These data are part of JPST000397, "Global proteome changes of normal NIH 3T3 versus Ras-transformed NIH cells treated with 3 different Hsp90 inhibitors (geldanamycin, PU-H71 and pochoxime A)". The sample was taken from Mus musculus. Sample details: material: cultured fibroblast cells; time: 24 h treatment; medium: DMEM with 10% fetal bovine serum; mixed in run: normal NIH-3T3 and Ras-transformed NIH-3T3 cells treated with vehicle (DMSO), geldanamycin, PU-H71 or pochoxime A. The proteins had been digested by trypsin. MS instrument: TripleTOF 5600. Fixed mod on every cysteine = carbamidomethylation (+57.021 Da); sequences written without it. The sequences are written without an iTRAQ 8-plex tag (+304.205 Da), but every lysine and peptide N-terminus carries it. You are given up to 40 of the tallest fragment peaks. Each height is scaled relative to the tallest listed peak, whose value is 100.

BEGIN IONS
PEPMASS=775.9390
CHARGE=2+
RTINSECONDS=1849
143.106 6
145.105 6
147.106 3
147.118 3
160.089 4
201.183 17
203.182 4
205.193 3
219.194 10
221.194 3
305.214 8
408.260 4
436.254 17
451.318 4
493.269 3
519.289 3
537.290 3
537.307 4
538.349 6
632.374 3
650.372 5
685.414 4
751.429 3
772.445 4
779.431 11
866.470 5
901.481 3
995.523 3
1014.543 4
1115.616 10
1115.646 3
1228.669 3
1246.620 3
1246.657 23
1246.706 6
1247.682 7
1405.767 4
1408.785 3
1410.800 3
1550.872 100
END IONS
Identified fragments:
451.32	y1
538.35	y2
685.41	y3
772.45	y4
901.48	y5
1115.62	y7
436.25	b1
537.31	b2
650.37	b3
779.43	b4
866.47	b5
519.29	b2-H2O
632.37	b3-H2O
995.52	b6-H2O
408.26	a1
751.43	a4
1550.87	precursor
305.21	cleaved tag
Best match: MTLESFSK [99%]
Chemical formula: C55[13C]14H115N15[15N]2O20S
Error: -0.1 ppm
Matched intensity: 61%
Bonds covered: 7 of 7
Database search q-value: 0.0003
Protein's organism: Mus musculus